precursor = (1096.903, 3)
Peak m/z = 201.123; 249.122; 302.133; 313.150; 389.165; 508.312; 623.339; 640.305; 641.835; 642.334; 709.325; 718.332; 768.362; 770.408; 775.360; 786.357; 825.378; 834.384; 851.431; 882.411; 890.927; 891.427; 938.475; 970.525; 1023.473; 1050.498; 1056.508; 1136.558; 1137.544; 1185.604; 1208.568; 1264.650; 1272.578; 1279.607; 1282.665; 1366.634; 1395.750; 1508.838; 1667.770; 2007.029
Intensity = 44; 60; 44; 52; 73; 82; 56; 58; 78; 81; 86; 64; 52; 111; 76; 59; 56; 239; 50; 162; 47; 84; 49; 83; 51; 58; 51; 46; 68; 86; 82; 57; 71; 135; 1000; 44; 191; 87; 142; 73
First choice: FTFSENRPASAASSVDILLPSQSIFDTFIK
Est. probability: 99%
Lower-ranked matches: none in contention
Modifications: none
Elemental formula: C150H230N36O47
Explained intensity: 88%
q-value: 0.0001
Organism: Rattus norvegicus
Observed mass: 3287.687 Da
Residues whose order the peaks leave open: F1-T2, F3-R7, P8-A9, S14-D16, S21-Q22, S23-I24, T27-K30
Marked peaks: y11+ at 1282.665, b16++ at 834.384, y12+ at 1395.750, b7+ at 882.411, b16+ at 1667.770, b12+ at 1279.607, y6+ at 770.408, y13+ at 1508.838, y10+ at 1185.604, b17++ isotope at 891.427, y8+ at 970.525, y4+ at 508.312, b11+ at 1208.568, y11++ isotope at 642.334, y11++ at 641.835, b19+ at 2007.029, internal SSVD at 389.165, b10+ at 1137.544, b14-H2O++ at 718.332, b2+ at 249.122, b9+ at 1050.498, b12++ at 640.305, y11-H2O+ at 1264.650, y5+ at 623.339, b16-H2O++ at 825.378, internal PSQ at 313.150, b15-NH3++ at 768.362, b18-H2O++ at 938.475, b17++ at 890.927, internal SVD at 302.133, internal SI at 201.123, b13+ at 1366.634

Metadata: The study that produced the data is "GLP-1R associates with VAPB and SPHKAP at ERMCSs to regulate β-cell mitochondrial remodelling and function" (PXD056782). The biological material was derived from Rattus norvegicus. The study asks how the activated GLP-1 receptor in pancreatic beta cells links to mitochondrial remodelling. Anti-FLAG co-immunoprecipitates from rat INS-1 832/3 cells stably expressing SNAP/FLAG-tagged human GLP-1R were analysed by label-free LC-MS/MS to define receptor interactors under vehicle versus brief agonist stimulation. Proteins were proteolysed with trypsin. Mass spectrometer Q Exactive, fragmentation HCD.